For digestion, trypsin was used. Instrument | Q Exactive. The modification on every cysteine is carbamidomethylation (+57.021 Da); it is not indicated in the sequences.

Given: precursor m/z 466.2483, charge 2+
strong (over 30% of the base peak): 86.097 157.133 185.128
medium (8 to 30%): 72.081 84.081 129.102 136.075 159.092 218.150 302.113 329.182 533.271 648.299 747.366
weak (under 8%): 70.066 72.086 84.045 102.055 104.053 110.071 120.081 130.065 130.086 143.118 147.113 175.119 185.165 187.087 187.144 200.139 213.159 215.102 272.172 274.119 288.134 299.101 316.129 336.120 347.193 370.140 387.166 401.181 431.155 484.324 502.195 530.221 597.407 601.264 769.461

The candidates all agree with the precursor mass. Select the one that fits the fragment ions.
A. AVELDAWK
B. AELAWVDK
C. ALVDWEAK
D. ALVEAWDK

Pick C, ALVDWEAK.

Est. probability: 99%
Labelled peaks: V immonium 72.081; E-H2O immonium 84.045; K-NH3 immonium 84.081; L/I immonium 86.097; E immonium 102.055; y1-H2O 129.102; y1-NH3 130.086; y1 147.113; a2 157.133; W immonium 159.092; b2 185.128; internal LV-CO 185.165; y2-H2O 200.139; internal LV 213.159; internal VD 215.102; y2 218.150; internal DW-CO 274.119; internal WE-CO 288.134; internal DW 302.113; internal WE 316.129; y3-H2O 329.182; y3 347.193; internal WEA 387.166; internal VDW 401.181; internal DWE 431.155; internal DWEA 502.195; internal VDWE 530.221; y4 533.271; y5 648.299; y6 747.366